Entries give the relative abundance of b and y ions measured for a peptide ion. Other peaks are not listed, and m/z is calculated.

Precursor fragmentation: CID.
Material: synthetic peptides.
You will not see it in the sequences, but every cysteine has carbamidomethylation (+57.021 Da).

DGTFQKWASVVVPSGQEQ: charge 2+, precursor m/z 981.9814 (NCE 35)
1816.886:0.17 <b17>
1689.859:0.02 <y15>
1687.844:0.73 <b16>
1559.785:0.31 <b15>
1542.791:0.22 <y14>
1502.764:1.02 <b14>
1415.732:1.08 <b13>
1414.733:1.19 <y13>
1318.679:100.00 <b12>
1286.638:1.90 <y12>
1219.611:39.62 <b11>
1120.542:23.01 <b10>
1100.558:2.09 <y11>
1029.521:6.13 <y10>
1021.474:2.70 <b9>
942.489:3.49 <y9>
934.442:8.85 <b8>
924.468:1.28 <y17^2>
908.947:2.01 <b17^2>
863.405:3.11 <b7>
845.433:1.65 <y15^2>
844.426:4.97 <b16^2>
843.421:19.63 <y8>
771.899:0.86 <y14^2>
744.352:45.29 <y7>
708.370:0.11 <b13^2>
677.325:0.96 <b6>
645.284:95.95 <y6>
610.309:0.72 <b11^2>
549.230:0.71 <b5>
548.231:0.95 <y5>
511.241:0.08 <b9^2>
461.199:0.86 <y4>
421.172:0.06 <b4>
404.178:0.24 <y3>
276.119:0.06 <y2>
274.103:0.01 <b3>

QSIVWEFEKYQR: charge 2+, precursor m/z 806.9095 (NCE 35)
1484.753:0.27 <y11>
1438.700:4.87 <b11>
1397.721:6.53 <y10>
1310.642:3.38 <b10>
1284.637:44.36 <y9>
1185.569:100.00 <y8>
1147.578:5.08 <b9>
1019.483:7.52 <b8>
999.489:66.80 <y7>
890.441:2.77 <b7>
870.447:58.35 <y6>
743.372:12.32 <b6>
742.880:11.94 <y11^2>
723.378:23.32 <y5>
719.854:1.44 <b11^2>
699.364:31.18 <y10^2>
655.824:0.94 <b10^2>
642.822:26.12 <y9^2>
614.330:1.38 <b5>
594.336:55.96 <y4>
593.288:29.00 <y8^2>
574.293:1.00 <b9^2>
500.248:1.50 <y7^2>
466.241:33.03 <y3>
435.727:1.21 <y6^2>
428.250:7.91 <b4>
329.182:13.49 <b3>
303.178:5.45 <y2>

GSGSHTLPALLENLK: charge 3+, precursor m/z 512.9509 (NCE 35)
1034.563:0.25 <b11>
921.479:19.59 <b10>
897.540:8.18 <y8>
808.395:32.98 <b9>
800.488:8.56 <y7>
740.412:2.93 <y14^2>
737.358:0.48 <b8>
729.451:28.25 <y6>
696.896:15.94 <y13^2>
695.870:8.41 <b14^2>
668.385:1.27 <y12^2>
640.305:46.02 <b7>
639.328:3.97 <b13^2>
616.366:100.00 <y5>
582.306:10.27 <b12^2>
556.340:1.05 <y10^2>
527.221:0.85 <b6>
517.785:0.77 <b11^2>
503.282:67.19 <y4>
461.243:99.12 <b10^2>
449.274:97.17 <y8^2>
426.173:2.10 <b5>
404.701:28.17 <b9^2>
374.240:6.81 <y3>
369.182:9.90 <b8^2>
365.229:28.71 <y6^2>
320.656:3.84 <b7^2>
308.687:20.91 <y5^2>
289.114:0.67 <b4>
264.114:0.17 <b6^2>
260.197:1.08 <y2>
252.145:0.15 <y4^2>
213.590:0.08 <b5^2>
202.082:0.04 <b3>
147.113:0.61 <y1>

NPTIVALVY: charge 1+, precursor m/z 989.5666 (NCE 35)
875.524:0.53 <y8>
808.493:100.00 <b8>
778.471:0.18 <y7>
709.424:40.97 <b7>
677.423:0.96 <y6>
596.340:10.58 <b6>
564.339:0.63 <y5>
525.303:3.69 <b5>
465.271:0.13 <y4>
426.235:1.30 <b4>
394.234:0.18 <y3>
313.151:0.13 <b3>
281.150:0.02 <y2>

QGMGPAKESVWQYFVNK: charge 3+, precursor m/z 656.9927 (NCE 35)
1427.732:0.19 <y11>
1299.637:0.57 <y10>
1299.615:0.57 <b12>
1171.556:1.39 <b11>
1170.594:0.92 <y9>
1083.562:27.20 <y8>
985.477:10.47 <b10>
984.494:17.92 <y7>
920.956:3.54 <y16^2>
911.933:5.93 <b16^2>
892.445:8.47 <y15^2>
886.409:20.63 <b9>
854.911:5.44 <b15^2>
826.925:14.06 <y14^2>
805.377:4.43 <b14^2>
799.377:8.34 <b8>
798.414:19.19 <y6>
749.888:0.55 <y12^2>
670.356:18.55 <y5>
670.334:18.55 <b7>
650.322:3.04 <y10^2>
650.311:3.04 <b12^2>
586.282:3.99 <b11^2>
542.285:100.00 <y8^2>
542.239:100.00 <b6>
507.293:9.62 <y4>
493.242:26.12 <b10^2>
492.751:26.12 <y7^2>
471.202:0.91 <b5>
443.708:7.45 <b9^2>
400.192:2.76 <b8^2>
399.711:2.76 <y6^2>
374.149:0.98 <b4>
360.224:4.32 <y3>
317.128:1.84 <b3>
261.156:3.80 <y2>
254.150:0.15 <y4^2>

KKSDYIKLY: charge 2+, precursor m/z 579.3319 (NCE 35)
1029.562:11.71 <y8>
976.583:2.50 <b8>
901.467:13.32 <y7>
863.499:32.62 <b7>
814.435:2.64 <y6>
735.404:19.58 <b6>
699.408:8.09 <y5>
622.320:2.42 <b5>
536.344:2.22 <y4>
515.284:14.65 <y8^2>
488.795:100.00 <b8^2>
459.256:11.84 <b4>
451.237:0.64 <y7^2>
432.253:8.53 <b7^2>
423.260:10.72 <y3>
368.205:0.18 <b6^2>
350.207:1.43 <y5^2>
344.229:0.62 <b3>
295.165:15.71 <y2>
257.197:4.16 <b2>
230.132:0.11 <b4^2>
182.081:2.81 <y1>

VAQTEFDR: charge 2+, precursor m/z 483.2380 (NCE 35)
866.400:13.17 <y7>
795.363:51.07 <y6>
791.357:5.55 <b7>
676.330:2.91 <b6>
667.305:93.07 <y5>
566.257:29.32 <y4>
529.262:17.55 <b5>
437.214:45.75 <y3>
433.704:10.00 <y7^2>
400.219:11.17 <b4>
398.185:100.00 <y6^2>
334.156:0.09 <y5^2>
299.171:20.68 <b3>
290.146:12.20 <y2>
283.632:1.47 <y4^2>
175.119:5.50 <y1>
171.113:15.21 <b2>

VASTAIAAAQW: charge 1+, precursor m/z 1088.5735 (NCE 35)
989.505:0.44 <y10>
918.468:5.01 <y9>
884.484:100.00 <b10>
831.436:3.71 <y8>
756.425:86.52 <b9>
730.388:3.20 <y7>
685.388:48.14 <b8>
659.351:9.94 <y6>
614.351:19.41 <b7>
546.267:13.81 <y5>
543.314:10.10 <b6>
475.230:1.98 <y4>
430.230:2.10 <b5>
404.193:0.84 <y3>
359.193:0.19 <b4>
333.156:1.06 <y2>

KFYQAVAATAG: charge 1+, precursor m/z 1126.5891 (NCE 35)
1051.557:100.00 <b10>
998.494:0.72 <y10>
980.520:57.47 <b9>
879.472:58.74 <b8>
851.426:3.90 <y9>
808.435:26.95 <b7>
737.398:23.12 <b6>
688.362:0.88 <y8>
638.330:5.00 <b5>
567.293:1.68 <b4>
560.304:0.31 <y7>
489.267:0.35 <y6>
439.234:1.96 <b3>
390.198:0.20 <y5>
319.161:0.07 <y4>

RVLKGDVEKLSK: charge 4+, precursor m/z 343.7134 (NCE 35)
897.515:0.09 <b8>
875.483:0.28 <y8>
768.473:0.51 <b7>
703.435:2.23 <y6>
669.404:2.81 <b6>
613.367:0.67 <b11^2>
608.369:2.69 <y11^2>
604.366:8.89 <y5>
569.851:2.87 <b10^2>
558.835:0.55 <y10^2>
554.377:2.10 <b5>
513.309:32.47 <b9^2>
502.293:13.38 <y9^2>
497.356:10.75 <b4>
475.324:15.27 <y4>
449.261:15.16 <b8^2>
438.245:75.34 <y8^2>
409.735:29.42 <y7^2>
409.247:29.42 <b11^3>
405.915:7.29 <y11^3>
384.740:14.73 <b7^2>
380.236:18.58 <b10^3>
372.892:3.05 <y10^3>
369.261:65.92 <b3>
352.221:45.29 <y6^2>
347.229:6.27 <y3>
335.206:100.00 <b6^2>
335.198:100.00 <y9^3>
302.687:1.25 <y5^2>
292.499:3.00 <y8^3>
277.692:3.44 <b5^2>
256.829:3.48 <b7^3>
256.177:28.52 <b2>
249.182:5.15 <b4^2>
238.166:9.87 <y4^2>
235.150:2.90 <y6^3>
234.145:24.26 <y2>
223.806:1.39 <b6^3>
202.127:0.73 <y5^3>
185.134:1.15 <b3^2>
174.118:10.76 <y3^2>
159.113:0.29 <y4^3>
147.113:10.47 <y1>
128.592:1.52 <b2^2>